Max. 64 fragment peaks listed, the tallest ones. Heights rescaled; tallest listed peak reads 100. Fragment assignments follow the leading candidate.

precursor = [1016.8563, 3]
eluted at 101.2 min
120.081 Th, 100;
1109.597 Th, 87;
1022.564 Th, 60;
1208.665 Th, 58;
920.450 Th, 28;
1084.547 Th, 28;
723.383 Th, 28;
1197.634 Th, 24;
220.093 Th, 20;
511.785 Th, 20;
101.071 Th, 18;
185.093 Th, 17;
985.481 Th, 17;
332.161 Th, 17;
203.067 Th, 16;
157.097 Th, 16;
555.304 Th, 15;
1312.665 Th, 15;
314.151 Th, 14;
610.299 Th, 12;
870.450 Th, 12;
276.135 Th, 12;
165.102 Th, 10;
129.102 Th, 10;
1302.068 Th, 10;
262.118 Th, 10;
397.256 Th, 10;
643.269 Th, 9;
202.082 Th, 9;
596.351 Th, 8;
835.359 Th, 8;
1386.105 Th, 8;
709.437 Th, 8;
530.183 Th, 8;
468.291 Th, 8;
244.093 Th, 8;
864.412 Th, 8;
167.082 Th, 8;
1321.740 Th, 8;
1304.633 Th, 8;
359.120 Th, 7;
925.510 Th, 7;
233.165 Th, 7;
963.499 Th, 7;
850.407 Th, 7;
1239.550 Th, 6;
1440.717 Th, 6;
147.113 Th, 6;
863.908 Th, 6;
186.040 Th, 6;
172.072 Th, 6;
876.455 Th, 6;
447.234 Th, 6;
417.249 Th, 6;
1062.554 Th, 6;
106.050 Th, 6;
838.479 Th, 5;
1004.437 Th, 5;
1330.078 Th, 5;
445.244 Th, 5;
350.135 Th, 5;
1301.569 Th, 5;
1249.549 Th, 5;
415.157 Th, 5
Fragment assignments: imm. F 120.081; y10 1109.597; y9 1022.564; y11 1208.665; b16++ 920.450; b9 1084.547; b6 723.383; b10 1197.634; y9++ 511.785; imm. Q 101.071; int(SP) 185.093; b8 985.481; int(SP-CO) 157.097; y10++ 555.304; b11 1312.665; b5 610.299; b7 870.450; y1-H2O 129.102; int(NF) 262.118; y3 397.256; y5 596.351; y6 709.437; y4 468.291; int(DQ) 244.093; b15++ 13C 864.412; int(SP-H2O) 167.082; y12 1321.740; int(DQD) 359.120; y8 925.510; b12 1440.717; y1 147.113; b15++ 863.908; int(GN) 172.072; b4 447.234; y7 838.479; int(QDGN) 415.157
What it could be:
1. KGNFYIFDVLDQDGNIVSPSEIQAHLK isolated at M+1: probable
Bonds covered: 20 of 26
Protein's organism: Homo sapiens
Stretches of unproven order: K1-F4, D13-N15, H25-L26

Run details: Sample source (organism): Homo sapiens. Sample conditions: material: bladder tissue; method: LC-MS/MS, Q Exactive HF. The protein sample was treated with trypsin for digestion. Precursors were fragmented using HCD.